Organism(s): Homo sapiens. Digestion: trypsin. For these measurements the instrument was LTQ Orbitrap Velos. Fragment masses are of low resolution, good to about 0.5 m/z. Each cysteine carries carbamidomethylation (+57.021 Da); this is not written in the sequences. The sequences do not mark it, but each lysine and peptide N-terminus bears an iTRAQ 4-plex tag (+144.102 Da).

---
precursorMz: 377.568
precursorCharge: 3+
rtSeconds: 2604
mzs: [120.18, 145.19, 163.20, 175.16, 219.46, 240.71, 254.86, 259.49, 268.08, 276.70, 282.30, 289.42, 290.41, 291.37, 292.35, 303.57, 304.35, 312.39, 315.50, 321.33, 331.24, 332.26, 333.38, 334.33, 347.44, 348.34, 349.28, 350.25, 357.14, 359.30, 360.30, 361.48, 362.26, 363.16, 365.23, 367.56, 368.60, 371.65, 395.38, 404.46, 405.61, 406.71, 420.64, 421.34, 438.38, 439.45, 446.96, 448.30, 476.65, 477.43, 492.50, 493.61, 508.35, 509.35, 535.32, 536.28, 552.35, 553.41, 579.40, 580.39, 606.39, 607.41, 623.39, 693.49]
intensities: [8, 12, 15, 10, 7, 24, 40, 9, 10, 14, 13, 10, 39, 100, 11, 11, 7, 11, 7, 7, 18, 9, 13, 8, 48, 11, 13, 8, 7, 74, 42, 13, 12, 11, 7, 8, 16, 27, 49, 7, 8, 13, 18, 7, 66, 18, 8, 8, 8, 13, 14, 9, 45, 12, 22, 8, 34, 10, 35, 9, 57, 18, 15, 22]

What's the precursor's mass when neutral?
1129.682 Da, calculated as (m/z − 1.00728) × 3.

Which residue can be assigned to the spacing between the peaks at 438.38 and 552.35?
Taking the difference yields 113.97, in agreement with asparagine (N), residue mass 114.04.

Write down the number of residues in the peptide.
Peptide length = 7 residues.

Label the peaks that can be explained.
y1 +K: 291.37
y2 +F: 438.38
y3 +N: 552.35
y3 2+: 276.70
y4 +A: 623.39
y4 2+: 312.39
b1 +H: 282.30
b2 +I: 395.38
b3 +L: 508.35
b3 2+: 254.86
b4 +A: 579.40
b4 2+: 290.41
b5 +N: 693.49
b5 2+: 347.44
y3-NH3: 535.32
p-H2O 3+: 371.65
imm. F: 120.18
y2 13C: 439.45
b3 13C: 509.35
y3-NH3 13C: 536.28
y3 13C: 553.41
b4 13C: 580.39

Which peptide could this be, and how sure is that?
HILANFK (very strong, 98%)

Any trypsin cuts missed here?
No.

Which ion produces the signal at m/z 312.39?
The peak at m/z 312.39 comes from y4 2+, that is, the last 4 residues (ANFK), charge 2+.